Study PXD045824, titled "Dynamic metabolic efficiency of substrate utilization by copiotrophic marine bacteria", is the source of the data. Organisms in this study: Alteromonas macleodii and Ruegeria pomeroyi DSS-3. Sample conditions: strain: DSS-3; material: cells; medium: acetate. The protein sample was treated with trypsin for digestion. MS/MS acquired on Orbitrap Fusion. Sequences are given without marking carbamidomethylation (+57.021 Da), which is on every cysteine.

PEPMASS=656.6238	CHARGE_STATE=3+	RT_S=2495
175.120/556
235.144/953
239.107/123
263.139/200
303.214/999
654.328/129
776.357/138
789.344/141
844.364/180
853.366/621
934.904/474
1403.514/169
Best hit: VYEEGRDDVENDEDKR (high, 90%)
Mods: none
Elemental formula: C79H122N24O35
Intensity explained: 88%
Bond coverage: 5 of 15
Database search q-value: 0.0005
Source protein: DNA topoisomerase 1 (topA, Q5LNX4)
Taxon: Ruegeria pomeroyi
Order not fixed by the main ion series: E3-E10, N11-D14
Matched peaks:
m/z 175.120: y1
m/z 303.214: y2
m/z 776.357: y6
m/z 853.366: y14(2+)
m/z 934.904: y15(2+)
m/z 263.139: b2
m/z 844.364: y14-H2O(2+)
m/z 235.144: a2